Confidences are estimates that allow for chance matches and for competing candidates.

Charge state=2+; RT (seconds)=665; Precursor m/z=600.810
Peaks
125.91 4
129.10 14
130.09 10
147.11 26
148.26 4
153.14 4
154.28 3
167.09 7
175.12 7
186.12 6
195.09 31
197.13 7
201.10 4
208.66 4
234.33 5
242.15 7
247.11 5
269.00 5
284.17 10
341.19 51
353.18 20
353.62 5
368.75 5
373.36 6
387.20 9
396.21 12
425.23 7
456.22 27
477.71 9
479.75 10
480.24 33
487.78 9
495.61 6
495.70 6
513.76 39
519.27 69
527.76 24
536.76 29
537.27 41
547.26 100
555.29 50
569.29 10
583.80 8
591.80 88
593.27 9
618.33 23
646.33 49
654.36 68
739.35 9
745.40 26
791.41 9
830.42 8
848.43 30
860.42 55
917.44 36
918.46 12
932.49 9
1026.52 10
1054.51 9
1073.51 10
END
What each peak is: 147.11 y1 +K, 284.17 y2 +H, 341.19 y3 +G, 456.22 y4 +D, 555.29 y5 +V, 654.36 y6 +V, 791.41 y7 +H, 396.21 y7++, 848.43 y8 +G, 353.18 b3 +(-17.03)-QLQ, 547.26 b5 +GH, 646.33 b6 +V, 745.40 b7 +V, 860.42 b8 +D, 917.44 b9 +G, 1054.51 b10 +H, 527.76 b10++, 129.10 y1-H2O, 130.09 y1-NH3, 387.20 y7-H2O++, 830.42 y8-H2O, 479.75 y9-H2O++, 197.13 a2, 519.27 a5, 591.80 precursor-H2O++, 167.09 int(GH-CO), 195.09 int(GH), 242.15 int(LQ)
Possible peptides:
1) (-17.03)-QLQGHVVDGHK: secure, 99%
Calculated mass: 1199.6047 Da | Cleavages seen: 8 of 10 | Species: Homo sapiens | Precursor neutral mass: 1199.605 Da | Residues whose order the peaks leave open: Q1-Q3

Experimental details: Organism: Homo sapiens. Experimental condition: run type: fraction series; strain: HEK293; material: cells; fraction: 17. The protease here was trypsin. These are HCD spectra.